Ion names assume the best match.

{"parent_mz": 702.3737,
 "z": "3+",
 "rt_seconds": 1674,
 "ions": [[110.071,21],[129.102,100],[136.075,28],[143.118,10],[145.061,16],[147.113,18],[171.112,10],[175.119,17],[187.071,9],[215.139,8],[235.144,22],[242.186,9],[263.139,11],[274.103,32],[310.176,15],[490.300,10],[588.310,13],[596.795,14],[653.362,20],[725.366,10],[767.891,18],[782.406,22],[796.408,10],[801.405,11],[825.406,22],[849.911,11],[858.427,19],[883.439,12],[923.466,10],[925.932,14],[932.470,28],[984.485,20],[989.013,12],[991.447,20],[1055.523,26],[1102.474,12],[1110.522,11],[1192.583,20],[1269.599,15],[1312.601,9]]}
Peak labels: 175.119 y1 +R, 588.310 y5, 725.366 y6 +H, 796.408 y7 +A, 883.439 y8 +S, 984.485 y9 +T, 1055.523 y10 +A, 1192.583 y11 +H, 596.795 y11(2+), 767.891 y15(2+), 825.406 y16(2+) +D, 932.470 y18(2+) +TL, 989.013 y19(2+) +L, 242.186 b2 +KL, 923.466 y18-H2O(2+), 110.071 immonium H
Best hit: KLTLDGATIHATSAHGLENR
Confidence: high, 99%
Mods: none
Elemental formula: C89H149N29O30
Matched intensity: 37%
Bonds covered: 12 of 19
Neutral mass: 2104.099 Da

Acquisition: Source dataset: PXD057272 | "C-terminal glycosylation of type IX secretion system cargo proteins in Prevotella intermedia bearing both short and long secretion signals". The analysed material came from Prevotella intermedia ATCC 25611 = DSM 20706. The sample: strain: ATCC 25611; medium: brain-heart infusion and tryptic soy broth with hemin, vitamin K and cysteine; time: 24 h growth. The peptides result from digestion with trypsin. The data come from Orbitrap Fusion Lumos.